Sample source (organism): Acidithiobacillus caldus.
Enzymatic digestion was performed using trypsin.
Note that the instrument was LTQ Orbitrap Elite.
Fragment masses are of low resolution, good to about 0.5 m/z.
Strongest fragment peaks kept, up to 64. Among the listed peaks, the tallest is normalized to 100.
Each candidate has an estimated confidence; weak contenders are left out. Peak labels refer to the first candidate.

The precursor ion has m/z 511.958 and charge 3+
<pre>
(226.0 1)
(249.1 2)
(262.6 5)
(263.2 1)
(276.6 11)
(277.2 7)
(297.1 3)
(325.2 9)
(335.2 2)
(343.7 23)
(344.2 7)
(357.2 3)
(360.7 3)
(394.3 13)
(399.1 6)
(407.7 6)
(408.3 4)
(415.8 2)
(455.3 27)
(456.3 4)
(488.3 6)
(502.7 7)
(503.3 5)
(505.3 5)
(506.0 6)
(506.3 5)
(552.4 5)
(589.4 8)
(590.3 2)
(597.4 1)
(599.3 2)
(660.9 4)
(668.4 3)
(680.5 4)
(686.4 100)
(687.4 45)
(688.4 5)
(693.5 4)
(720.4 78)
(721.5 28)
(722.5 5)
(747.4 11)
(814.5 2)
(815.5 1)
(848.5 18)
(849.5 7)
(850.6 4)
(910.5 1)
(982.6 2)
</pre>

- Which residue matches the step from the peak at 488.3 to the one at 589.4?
  gap=101.1; residue=threonine (T); residue mass=101.0

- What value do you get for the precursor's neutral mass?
  Computed: 1532.852 Da. Method: (m/z − 1.00728) × 3.

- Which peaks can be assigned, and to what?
  488.3 (y4) | 589.4 (y5 +T) | 686.4 (y6 +P) | 343.7 (y6^2) | 814.5 (y7 +K) | 407.7 (y7^2) | 982.6 (y9 +PA) | 660.9 (y13^2) | 455.3 (b5) | 276.6 (b6^2 +P) | 720.4 (b8 +PA) | 848.5 (b9 +K) | 680.5 (b14^2) | 668.4 (y6-H2O) | 325.2 (b7^2 or b4-NH3) | 456.3 (b5 iso1) | 590.3 (y5 iso1) | 687.4 (y6 iso1) | 721.5 (b8 iso1) | 849.5 (b9 iso1)

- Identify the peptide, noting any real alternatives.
  GRGALPPAKPTGQQR (firm)

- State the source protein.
  Carboxysome shell protein (BAE27_10680, A0A1E7YL28), residues 168 to 182.